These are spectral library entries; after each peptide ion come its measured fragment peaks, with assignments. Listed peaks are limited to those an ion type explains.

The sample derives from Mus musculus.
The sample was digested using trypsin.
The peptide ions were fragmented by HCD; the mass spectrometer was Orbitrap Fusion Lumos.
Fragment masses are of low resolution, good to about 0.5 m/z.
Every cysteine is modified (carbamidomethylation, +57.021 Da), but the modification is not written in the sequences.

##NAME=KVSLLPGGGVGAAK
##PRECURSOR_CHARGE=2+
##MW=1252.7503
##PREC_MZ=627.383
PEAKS
[129.07:54] (y1-H2O)
[147.15:13] (y1)
[200.16:10] (a2 or y2-H2O)
[228.20:10] (b2)
[346.29:8] (y4)
[428.33:8] (b4)
[513.36:18] (a5)
[541.43:36] (b5)
[542.36:11] (b5 iso1)
[618.16:30] (p-H2O²⁺)
[621.33:47] (b6-NH3)
[713.29:100] (y9)
[714.37:35] (y9 iso1)
[826.51:24] (y10)
[827.47:8] (y10 iso1)
[921.49:4] (y11-H2O)
[939.61:4] (y11)
[1026.59:31] (y12)
[1027.60:19] (y12 iso1)
[1036.58:4] (b12)
[1125.62:11] (y13)
[1126.65:7] (y13 iso1)
Match confidence: confident, 99%

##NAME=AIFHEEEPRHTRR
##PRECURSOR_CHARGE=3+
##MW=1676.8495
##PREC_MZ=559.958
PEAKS
[120.23:5] (immonium F)
[157.16:31] (a2 or y1-H2O)
[175.16:20] (y1)
[185.16:13] (b2)
[285.25:6] (y4²⁺)
[403.04:13] (y6-H2O²⁺)
[411.80:42] (y6²⁺)
[449.84:43] (y10³⁺)
[492.79:14] (y11-H2O³⁺)
[498.87:100] (y11³⁺)
[536.61:14] (y12³⁺)
[540.93:23] (y8²⁺)
[605.26:18] (y9²⁺)
[666.18:15] (b11-NH3²⁺)
[673.96:39] (y10²⁺)
[738.64:12] (y11-H2O²⁺)
[747.53:60] (y11²⁺)
[752.58:12] (b12²⁺)
[856.35:14] (b7)
[857.35:5] (b7 iso1)
Match confidence: confident, 99%

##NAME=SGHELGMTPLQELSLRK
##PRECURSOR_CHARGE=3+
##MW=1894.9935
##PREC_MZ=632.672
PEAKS
[129.16:20] (y1-H2O)
[282.10:32] (b3)
[303.22:13] (y2)
[411.19:39] (b4)
[437.21:33] (y7²⁺)
[503.36:36] (y4)
[524.29:40] (b5)
[542.55:90] (y9²⁺)
[563.31:29] (b6-H2O)
[584.84:100] (y15³⁺)
[687.00:50] (y12²⁺)
[712.27:29] (b7)
[743.63:50] (y13²⁺)
[745.43:52] (y6)
[795.35:43] (b8-H2O)
[797.41:83] (b15²⁺)
[813.37:61] (b8)
[873.53:65] (y7)
[1023.49:19] (b10)
[1083.67:29] (y9)
[1084.62:20] (y9 iso1)
[1133.51:5] (b11-H2O)
[1151.52:6] (b11)
[1167.63:5] (y10-NH3)
[1280.63:4] (b12)
Match confidence: confident, 99%